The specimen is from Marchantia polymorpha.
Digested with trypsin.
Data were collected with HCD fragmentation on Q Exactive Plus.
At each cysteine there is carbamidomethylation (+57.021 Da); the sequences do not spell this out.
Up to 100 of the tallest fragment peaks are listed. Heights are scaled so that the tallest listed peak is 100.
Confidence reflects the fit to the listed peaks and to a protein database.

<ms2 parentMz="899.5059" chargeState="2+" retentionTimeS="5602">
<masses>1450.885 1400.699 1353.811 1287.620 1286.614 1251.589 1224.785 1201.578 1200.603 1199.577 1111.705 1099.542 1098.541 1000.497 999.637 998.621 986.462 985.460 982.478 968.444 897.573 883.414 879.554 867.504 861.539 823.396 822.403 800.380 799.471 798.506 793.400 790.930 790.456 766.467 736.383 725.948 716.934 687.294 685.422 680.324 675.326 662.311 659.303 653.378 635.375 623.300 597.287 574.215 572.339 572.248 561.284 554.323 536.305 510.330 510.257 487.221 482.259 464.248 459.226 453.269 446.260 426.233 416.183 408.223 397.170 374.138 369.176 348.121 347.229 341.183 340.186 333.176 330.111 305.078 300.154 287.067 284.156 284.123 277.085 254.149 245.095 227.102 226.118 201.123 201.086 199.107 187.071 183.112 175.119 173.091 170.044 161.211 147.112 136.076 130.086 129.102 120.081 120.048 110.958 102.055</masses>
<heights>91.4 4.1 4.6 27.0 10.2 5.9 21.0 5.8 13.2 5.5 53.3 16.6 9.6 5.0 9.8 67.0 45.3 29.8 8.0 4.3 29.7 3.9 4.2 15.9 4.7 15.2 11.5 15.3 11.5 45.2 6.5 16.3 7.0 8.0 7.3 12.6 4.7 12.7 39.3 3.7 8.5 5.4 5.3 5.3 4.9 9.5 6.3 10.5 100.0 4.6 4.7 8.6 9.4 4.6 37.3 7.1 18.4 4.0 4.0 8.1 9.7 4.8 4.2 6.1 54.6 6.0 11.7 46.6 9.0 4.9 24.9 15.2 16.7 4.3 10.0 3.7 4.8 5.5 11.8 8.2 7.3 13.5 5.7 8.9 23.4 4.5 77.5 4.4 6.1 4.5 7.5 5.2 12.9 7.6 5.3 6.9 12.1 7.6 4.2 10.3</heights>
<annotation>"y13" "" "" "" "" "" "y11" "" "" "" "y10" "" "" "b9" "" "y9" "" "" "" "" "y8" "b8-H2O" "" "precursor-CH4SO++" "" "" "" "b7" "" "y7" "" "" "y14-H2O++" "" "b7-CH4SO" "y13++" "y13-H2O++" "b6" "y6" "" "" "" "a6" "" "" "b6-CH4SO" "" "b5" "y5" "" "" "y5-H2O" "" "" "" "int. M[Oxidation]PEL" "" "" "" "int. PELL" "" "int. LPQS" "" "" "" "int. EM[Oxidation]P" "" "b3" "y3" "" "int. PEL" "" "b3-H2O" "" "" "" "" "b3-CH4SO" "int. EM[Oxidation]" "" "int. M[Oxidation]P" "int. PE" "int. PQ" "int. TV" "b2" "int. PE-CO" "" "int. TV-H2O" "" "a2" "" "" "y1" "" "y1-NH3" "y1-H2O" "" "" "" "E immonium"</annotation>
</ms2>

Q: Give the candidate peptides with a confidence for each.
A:
* AEM[Oxidation]PELLTVILPQSLK (firm)

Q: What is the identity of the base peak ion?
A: m/z 572.339 corresponds to y5, i.e. the last 5 residues (PQSLK), charge 1+.

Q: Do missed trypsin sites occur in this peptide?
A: No, none.

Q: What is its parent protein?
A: Uncharacterized protein (Mp_5g06930, A0AAF6BFR5), residues 197 to 212 (shared; other genes: 1).

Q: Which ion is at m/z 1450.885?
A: The annotation at m/z 1450.885 is y13, which stands for the last 13 residues (PELLTVILPQSLK), charge 1+.